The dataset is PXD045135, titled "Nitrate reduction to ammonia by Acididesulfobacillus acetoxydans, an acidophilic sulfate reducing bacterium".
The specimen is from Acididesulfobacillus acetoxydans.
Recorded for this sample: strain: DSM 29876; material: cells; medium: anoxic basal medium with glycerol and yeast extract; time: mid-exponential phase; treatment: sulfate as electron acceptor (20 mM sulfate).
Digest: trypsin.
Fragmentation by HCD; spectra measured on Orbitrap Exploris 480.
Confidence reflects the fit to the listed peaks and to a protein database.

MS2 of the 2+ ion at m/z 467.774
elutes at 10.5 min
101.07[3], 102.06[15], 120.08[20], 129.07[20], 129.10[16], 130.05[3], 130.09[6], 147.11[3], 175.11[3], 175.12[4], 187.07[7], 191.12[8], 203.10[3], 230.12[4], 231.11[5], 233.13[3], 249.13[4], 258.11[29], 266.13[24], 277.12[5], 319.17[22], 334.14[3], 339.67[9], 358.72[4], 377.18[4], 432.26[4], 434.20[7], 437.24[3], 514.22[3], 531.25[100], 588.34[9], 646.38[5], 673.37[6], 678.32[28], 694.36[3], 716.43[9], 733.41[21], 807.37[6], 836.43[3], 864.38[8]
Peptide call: AFKLQAEK
Probability: 90%
Formula: C43H71N11O12; Share of listed intensity explained: 22%; Backbone bonds with an ion: 4 of 7; From protein: Branched-chain amino acid ABC transporter, branched chain amino acid-binding protein (DEACI_0032, A0A8S0X2Q5); Residues: 199-206; Neutral mass: 933.533 Da; Stretches of unproven order: L4-E7
Peaks accounted for: Imm-Q = 101.07; Imm-E = 102.06; Imm-F = 120.08; y(1)-H2O+ = 129.10; y(1)-NH3+ = 130.09; y(1)+ = 147.11; a(2)+ = 191.12; y(6)++ = 358.72; y(7)++ = 432.26; y(5)+ = 588.34; y(6)+ = 716.43
Likely interfering peptide: AGEFPDGSR, 2+, precursor 468.22. Ions: b(2)+ = 129.07; y(1)+ = 175.12; b(3)+ = 258.11; y(3)+ = 319.17; y(4)+ = 434.20; y(5)+ = 531.25; y(6)+ = 678.32; y(7)+ = 807.37; y(8)+ = 864.38